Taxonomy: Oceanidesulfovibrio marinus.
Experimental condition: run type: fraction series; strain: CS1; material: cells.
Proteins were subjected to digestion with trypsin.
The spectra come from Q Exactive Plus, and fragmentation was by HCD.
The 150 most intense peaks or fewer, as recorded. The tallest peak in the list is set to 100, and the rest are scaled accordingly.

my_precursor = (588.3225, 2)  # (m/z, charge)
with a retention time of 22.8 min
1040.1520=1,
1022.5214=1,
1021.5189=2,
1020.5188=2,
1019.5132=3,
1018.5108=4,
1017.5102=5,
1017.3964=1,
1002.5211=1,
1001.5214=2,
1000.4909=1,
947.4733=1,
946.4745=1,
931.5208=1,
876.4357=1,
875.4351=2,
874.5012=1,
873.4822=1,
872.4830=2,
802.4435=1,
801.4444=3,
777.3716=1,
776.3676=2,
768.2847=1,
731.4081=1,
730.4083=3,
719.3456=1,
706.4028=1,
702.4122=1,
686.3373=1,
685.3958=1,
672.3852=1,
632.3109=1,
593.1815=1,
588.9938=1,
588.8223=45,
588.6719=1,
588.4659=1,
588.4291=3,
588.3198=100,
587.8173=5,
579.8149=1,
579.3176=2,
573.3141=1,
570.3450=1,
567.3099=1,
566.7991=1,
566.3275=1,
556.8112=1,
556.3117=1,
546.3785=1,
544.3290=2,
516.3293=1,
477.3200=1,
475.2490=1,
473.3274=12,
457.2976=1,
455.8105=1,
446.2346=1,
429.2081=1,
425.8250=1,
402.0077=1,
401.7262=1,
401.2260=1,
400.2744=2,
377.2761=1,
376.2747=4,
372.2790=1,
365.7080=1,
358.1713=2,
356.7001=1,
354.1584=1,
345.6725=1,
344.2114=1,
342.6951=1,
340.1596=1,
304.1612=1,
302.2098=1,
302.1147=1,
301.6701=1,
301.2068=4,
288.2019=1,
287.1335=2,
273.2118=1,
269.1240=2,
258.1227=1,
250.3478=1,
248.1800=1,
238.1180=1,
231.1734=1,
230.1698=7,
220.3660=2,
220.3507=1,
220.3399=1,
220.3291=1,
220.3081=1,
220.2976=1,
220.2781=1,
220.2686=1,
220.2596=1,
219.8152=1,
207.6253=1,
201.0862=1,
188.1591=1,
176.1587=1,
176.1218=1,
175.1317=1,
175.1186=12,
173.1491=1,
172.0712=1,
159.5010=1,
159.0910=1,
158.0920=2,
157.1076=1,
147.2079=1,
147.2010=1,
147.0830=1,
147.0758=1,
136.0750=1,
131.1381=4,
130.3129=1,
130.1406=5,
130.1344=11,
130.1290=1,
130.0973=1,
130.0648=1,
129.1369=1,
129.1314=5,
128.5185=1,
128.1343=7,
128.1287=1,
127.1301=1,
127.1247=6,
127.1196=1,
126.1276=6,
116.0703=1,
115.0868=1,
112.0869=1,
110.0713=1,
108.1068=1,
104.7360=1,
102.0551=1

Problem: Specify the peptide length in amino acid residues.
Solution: The peptide is 9 residues long.

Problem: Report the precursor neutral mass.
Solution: Take the m/z, subtract 1.00728, multiply what remains by 2, and you get 1174.630 Da.

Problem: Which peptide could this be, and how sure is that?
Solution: (tmt)-AVGSWAAER
How sure: very strong
Runners-up: none in contention

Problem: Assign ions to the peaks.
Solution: imm. E = 102.06 | imm. R-NH3 = 112.09 | reporter ion = 126.13 | reporter ion = 127.12 | reporter ion = 127.12 | reporter ion = 127.13 | reporter ion = 128.13 | reporter ion = 128.13 | reporter ion = 129.13 | reporter ion = 129.14 | reporter ion = 130.13 | reporter ion = 130.13 | reporter ion = 130.14 | reporter ion = 131.14 | y1-H2O = 157.11 | y1-NH3 = 158.09 | imm. W = 159.09 | y1 = 175.12 | y1+i = 176.12 | AE internal = 201.09 | cleaved tag = 230.17 | cleaved tag+i = 231.17 | WA internal = 258.12 | a1 = 273.21 | y2-NH3 = 287.13 | b1 = 301.21 | b1+i = 302.21 | y2 = 304.16 | y3-NH3 = 358.17 | a2 = 372.28 | b2 = 400.27 | y4-NH3 = 429.21 | y4 = 446.23 | b3 = 457.30 | b4 = 544.33 | precursor-H2O^2 = 579.32 | precursor-H2O^2+i = 579.81 | precursor^2 = 588.32 | y5 = 632.31 | a5 = 702.41 | y6 = 719.35 | b5 = 730.41 | b5+i = 731.41 | y7 = 776.37 | y7+i = 777.37 | b6 = 801.44 | b6+i = 802.44 | b7 = 872.48 | b7+i = 873.48 | y8 = 875.44 | y8+i = 876.44 | b8 = 1001.52 | b8+i = 1002.52